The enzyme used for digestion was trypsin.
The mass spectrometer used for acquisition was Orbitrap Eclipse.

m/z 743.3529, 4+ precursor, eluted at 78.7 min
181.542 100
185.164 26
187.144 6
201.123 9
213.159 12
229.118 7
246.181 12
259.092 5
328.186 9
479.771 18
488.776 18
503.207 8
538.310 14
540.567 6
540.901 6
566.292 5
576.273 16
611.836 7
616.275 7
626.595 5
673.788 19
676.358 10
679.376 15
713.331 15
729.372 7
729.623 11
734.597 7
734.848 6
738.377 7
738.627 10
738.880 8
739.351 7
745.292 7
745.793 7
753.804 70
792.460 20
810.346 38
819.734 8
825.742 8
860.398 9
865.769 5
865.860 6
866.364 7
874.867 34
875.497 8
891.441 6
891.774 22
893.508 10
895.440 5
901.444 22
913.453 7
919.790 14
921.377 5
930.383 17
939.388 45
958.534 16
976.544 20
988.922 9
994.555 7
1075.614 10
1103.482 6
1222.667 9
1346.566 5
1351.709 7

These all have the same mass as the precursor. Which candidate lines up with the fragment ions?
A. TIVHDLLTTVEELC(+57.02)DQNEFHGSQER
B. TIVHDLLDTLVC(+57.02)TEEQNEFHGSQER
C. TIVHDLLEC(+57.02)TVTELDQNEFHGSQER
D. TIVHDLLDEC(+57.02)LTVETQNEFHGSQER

A, that is, TIVHDLLTTVEELC(+57.02)DQNEFHGSQER.

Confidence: 0.99
Peak assignments: y5 at 576.273, y6 at 713.331, y7 at 860.398, y9 at 1103.482, y10 2+ at 616.275, y11 at 1346.566, y11 2+ at 673.788, y12 2+ at 753.804, y13 2+ at 810.346, y13 3+ at 540.567, y14 2+ at 874.867, y15 2+ at 939.388, y15 3+ at 626.595, y16 2+ at 988.922, b5 at 566.292, b6 at 679.376, b7 at 792.460, b8 at 893.508, b9 at 994.555, b11 at 1222.667, b11 2+ at 611.836, b12 at 1351.709, b12 2+ at 676.358, y12-NH3 2+ at 745.292, y14-H2O 2+ at 865.860, y15-H2O 2+ at 930.383, b8-H2O at 875.497, b9-H2O at 976.544, b9-H2O 2+ at 488.776, b10-H2O at 1075.614, b10-H2O 2+ at 538.310, a2 at 187.144, internal-IV-CO at 185.164, internal-TV at 201.123, internal-IV at 213.159, internal-DL at 229.118, internal-EE at 259.092, y13 3+ iso1 at 540.901, y12-NH3 2+ iso1 at 745.793, y14-H2O 2+ iso1 at 866.364